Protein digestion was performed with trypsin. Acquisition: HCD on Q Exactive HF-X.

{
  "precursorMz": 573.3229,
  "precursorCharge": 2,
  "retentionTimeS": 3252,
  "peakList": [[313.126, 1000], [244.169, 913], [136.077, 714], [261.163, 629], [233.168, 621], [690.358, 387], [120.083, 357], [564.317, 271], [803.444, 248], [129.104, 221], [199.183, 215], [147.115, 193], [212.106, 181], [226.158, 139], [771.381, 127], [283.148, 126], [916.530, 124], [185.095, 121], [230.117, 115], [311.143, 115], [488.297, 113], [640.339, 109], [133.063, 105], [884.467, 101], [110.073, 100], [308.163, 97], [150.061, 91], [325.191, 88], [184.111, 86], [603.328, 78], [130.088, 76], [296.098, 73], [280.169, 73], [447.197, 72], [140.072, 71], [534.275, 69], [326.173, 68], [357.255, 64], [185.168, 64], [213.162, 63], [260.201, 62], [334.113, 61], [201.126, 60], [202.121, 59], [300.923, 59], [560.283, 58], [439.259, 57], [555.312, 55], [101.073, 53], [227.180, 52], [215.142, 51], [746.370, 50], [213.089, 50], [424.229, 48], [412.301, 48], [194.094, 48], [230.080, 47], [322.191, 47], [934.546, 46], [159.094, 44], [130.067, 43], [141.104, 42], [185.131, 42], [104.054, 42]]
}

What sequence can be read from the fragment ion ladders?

Neutral mass 1144.631 Da (precursor m/z 573.3229, 2+).

y series (read from the C-terminus; start 19.018, water plus a proton):
y1 147.115: +128.097 = K
y2 244.169: +97.054 = P
y3 357.255: +113.086 = L/I
y4 488.297: +131.042 = M
y5 603.328: +115.031 = D
y6 690.358: +87.030 = S
y7 803.444: +113.086 = L/I
y8 916.530: +113.086 = L/I
End of the y ladder to MH+: 229.11 = a gap that fits Q + T (order open)

These steps get as far as <gap 229.11>LLSDMLPK, leaving the gaps open. L = Leu or Ile.

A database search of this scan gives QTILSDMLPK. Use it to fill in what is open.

229.11 = QT (calculated 229.106)
Calculated mass 1144.616 Da; observed 1144.631 Da.

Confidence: near certain, 99%
Peak annotations: y2 244.169, y6 690.358, p-H2O++ 564.317, y7 803.444, y1-H2O 129.104, y1 147.115, b2-H2O 212.106, y2-H2O 226.158, b7-H2O 771.381, y8 916.530, b2 230.117, y4 488.297, b6-H2O 640.339, b8-H2O 884.467, b3-H2O 325.191, y5 603.328, y1-NH3 130.088, int(LSDM) 447.197, b3-NH3 326.173, y3 357.255, int(SDM) 334.113, a2 202.121, b4-NH3 439.259, a1 101.073, b2-NH3 213.089, immonium M 104.054